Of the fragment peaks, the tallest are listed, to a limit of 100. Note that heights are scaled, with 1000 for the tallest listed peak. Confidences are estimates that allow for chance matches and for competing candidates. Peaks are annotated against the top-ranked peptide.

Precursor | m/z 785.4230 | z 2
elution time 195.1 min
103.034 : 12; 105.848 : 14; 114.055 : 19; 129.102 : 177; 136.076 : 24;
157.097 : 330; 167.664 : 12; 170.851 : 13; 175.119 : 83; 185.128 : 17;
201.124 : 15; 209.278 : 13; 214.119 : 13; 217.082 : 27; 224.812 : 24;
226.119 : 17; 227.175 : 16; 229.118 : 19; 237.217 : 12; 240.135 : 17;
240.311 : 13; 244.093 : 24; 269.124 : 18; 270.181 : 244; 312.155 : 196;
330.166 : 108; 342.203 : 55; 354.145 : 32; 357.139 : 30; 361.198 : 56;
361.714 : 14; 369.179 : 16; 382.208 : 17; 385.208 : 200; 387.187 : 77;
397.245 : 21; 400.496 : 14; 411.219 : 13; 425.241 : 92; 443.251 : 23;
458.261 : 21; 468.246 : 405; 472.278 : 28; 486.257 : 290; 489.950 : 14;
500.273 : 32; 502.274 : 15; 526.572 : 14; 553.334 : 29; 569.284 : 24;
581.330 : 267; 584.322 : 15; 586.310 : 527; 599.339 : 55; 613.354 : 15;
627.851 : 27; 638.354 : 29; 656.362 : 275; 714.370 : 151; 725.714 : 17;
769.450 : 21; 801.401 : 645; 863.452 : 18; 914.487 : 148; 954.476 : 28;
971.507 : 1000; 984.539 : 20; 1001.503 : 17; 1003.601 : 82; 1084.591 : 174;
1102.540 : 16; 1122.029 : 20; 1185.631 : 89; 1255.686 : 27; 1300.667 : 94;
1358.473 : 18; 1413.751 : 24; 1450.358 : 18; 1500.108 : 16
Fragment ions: 175.119: y1 +R, 361.198: y2 +W, 586.310: y4 +PQ, 714.370: y5 +Q, 801.401: y6 +S, 914.487: y7 +I, 971.507: y8 +G, 1084.591: y9 +I, 1185.631: y10 +T, 1300.667: y11 +D, 1413.751: y12 +L, 157.097: b1 +(+43.01)-L, 270.181: b2 +L, 385.208: b3 +D, 486.257: b4 +T, 599.339: b5 +I, 656.362: b6 +G, 769.450: b7 +I, 984.539: b9 +SQ, 569.284: y4-NH3, 954.476: y8-NH3, 584.322: y10-H2O++, 468.246: b4-H2O, 581.330: b5-H2O, 638.354: b6-H2O, 129.102: a1, 458.261: a4, 201.124: IS internal, 217.082: DT internal, 226.119: QP internal, 229.118: LD internal, 312.155: LDT-H2O internal, 330.166: LDT internal, 387.187: DTIG internal, 443.251: LDTI internal
Plausible peptides: {"(+43.01)-LLDTIGISQPQWR": "very strong"}
Modified residues: carbamylation on the N-terminus
Molecular formula: C70H112N20O21
Calculated mass: 1568.8311 Da
Error: +0.2 ppm
Share of listed intensity explained: 86%
Backbone bonds with an ion: 11 of 12
Protein match: Multifunctional protein CAD (CAD, P27708)
Residues: 1054-1066
Organism: Homo sapiens
Order not shown by the fragments: P10-Q11

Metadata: The sample was prepared from Homo sapiens. Recorded for this sample: material: cells; strain: 143B.TK- and its rho0 derivative (mixed); method: SILAC labelling, Q Exactive; silac mix: rho0 cells versus parental 143B.TK- cells. Enzyme used for proteolysis: trypsin. Fragmented using HCD.